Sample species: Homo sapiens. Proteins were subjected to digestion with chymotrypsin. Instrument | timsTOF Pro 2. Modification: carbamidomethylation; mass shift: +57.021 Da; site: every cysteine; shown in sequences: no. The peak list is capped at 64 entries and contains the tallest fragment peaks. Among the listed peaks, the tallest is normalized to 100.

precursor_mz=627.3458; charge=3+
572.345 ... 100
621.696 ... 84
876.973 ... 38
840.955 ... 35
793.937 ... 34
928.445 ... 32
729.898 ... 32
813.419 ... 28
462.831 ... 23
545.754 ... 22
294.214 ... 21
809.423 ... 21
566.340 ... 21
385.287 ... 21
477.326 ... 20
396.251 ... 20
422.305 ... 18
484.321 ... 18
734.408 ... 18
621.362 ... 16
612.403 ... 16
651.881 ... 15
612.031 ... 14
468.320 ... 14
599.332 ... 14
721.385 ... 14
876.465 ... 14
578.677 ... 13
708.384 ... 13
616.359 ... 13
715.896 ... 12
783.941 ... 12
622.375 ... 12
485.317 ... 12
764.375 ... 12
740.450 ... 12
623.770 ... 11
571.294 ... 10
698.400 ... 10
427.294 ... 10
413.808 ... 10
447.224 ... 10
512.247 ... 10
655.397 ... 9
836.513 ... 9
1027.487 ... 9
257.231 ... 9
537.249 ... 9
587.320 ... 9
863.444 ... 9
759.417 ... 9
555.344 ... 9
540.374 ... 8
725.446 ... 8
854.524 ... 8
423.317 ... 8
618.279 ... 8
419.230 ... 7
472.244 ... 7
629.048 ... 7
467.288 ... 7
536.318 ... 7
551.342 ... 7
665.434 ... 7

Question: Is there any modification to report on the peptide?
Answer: Modifications to report: none.

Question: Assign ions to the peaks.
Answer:
| m/z | ion |
|---|---|
| 551.342 | y4 |
| 698.400 | y5 +F |
| 813.419 | y6 +D |
| 928.445 | y7 +D |
| 1027.487 | y8 +V |
| 599.332 | y10^2 +GL |
| 734.408 | y13^2 +AKA |
| 783.941 | y14^2 +V |
| 840.955 | y15^2 +N |
| 876.465 | y16^2 +A |
| 612.403 | b6 |
| 740.450 | b8 +AG |
| 729.898 | b14^2 |
| 793.937 | b15^2 +K |
| 665.434 | b7-18 |
| 836.513 | b9-17 |
| 721.385 | b14-17^2 |
| 621.362 | precursor-18^3 |
| 621.696 | precursor-17^3 |

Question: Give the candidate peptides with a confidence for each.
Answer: {"KANVAKAGLVDDFEKKF": "99%"}

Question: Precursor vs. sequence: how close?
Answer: Theoretical m/z = 627.3474, thus error = -2.5 ppm.

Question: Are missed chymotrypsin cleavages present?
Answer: Missed cleavage count: 2; located after L9 and F13.